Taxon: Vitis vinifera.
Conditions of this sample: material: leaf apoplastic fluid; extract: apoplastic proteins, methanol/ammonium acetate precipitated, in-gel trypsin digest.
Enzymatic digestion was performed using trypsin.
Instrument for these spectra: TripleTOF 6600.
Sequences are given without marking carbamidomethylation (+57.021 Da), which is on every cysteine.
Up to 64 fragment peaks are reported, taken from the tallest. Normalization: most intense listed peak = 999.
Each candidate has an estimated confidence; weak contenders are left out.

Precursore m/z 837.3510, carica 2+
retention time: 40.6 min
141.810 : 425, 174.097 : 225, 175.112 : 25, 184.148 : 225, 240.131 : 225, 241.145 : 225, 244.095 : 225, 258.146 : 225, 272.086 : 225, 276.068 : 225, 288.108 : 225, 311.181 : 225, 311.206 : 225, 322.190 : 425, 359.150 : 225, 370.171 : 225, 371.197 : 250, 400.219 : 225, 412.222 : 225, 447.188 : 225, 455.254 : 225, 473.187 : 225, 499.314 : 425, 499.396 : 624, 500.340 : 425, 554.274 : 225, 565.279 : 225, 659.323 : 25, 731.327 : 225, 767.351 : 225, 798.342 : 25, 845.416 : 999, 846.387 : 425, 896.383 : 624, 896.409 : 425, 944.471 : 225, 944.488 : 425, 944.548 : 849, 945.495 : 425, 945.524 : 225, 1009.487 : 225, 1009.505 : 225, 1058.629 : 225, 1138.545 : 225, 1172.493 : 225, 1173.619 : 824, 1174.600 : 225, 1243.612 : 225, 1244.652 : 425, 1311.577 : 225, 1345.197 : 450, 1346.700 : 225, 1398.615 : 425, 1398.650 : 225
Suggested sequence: DCSSSQLEAMQDFR
Confidence: 0.99
Lower-ranked matches: none
Modifications: only the fixed ones
Theoretical neutral mass: 1672.6821 Da
Error: +3.2 ppm
Share of listed intensity explained: 16%
Cleavages seen: 7 of 13
Stretches of unproven order: D1-C2, S4-Q6, A9-M10, Q11-D12, F13-R14
Peak identities:
m/z 322.19: y_2
m/z 565.28: y_4
m/z 767.35: y_6
m/z 896.38: y_7
m/z 1009.49: y_8
m/z 1311.58: y_11
m/z 1398.62: y_12
m/z 276.07: b_2